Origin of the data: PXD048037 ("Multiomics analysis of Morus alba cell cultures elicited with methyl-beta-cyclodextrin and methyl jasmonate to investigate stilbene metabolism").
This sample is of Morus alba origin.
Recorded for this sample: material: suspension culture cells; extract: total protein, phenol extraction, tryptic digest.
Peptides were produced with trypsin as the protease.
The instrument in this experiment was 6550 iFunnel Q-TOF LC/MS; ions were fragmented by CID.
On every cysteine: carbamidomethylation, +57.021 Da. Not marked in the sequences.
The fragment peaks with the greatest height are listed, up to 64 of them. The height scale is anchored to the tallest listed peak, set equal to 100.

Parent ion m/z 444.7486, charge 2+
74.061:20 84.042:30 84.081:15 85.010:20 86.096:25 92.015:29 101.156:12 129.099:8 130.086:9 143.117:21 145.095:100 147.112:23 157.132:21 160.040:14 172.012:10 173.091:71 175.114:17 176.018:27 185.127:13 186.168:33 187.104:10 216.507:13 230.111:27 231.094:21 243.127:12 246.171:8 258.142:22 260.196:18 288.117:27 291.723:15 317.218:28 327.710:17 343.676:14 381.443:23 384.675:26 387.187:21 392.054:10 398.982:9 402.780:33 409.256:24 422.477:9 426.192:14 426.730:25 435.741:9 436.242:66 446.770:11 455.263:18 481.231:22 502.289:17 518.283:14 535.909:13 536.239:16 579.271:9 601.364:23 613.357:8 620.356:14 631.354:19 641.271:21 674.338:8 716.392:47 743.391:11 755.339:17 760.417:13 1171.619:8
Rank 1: TADVGQGIK
How sure: 90%
Mods: none
Elemental formula: C37H65N11O14
Observed mass: 887.483 Da
Specificity: one end was not made by the enzyme
Assignments:
m/z 74.061: a1
m/z 84.081: imm(K-NH3)
m/z 86.096: imm(L/I)
m/z 130.086: y1-NH3
m/z 145.095: a2
m/z 147.112: y1
m/z 173.091: b2
m/z 260.196: y2
m/z 288.117: b3
m/z 317.218: y3
m/z 387.187: b4
m/z 426.192: b5-H2O
m/z 435.741: p-H2O 2+
m/z 502.289: y5
m/z 601.364: y6
m/z 716.392: y7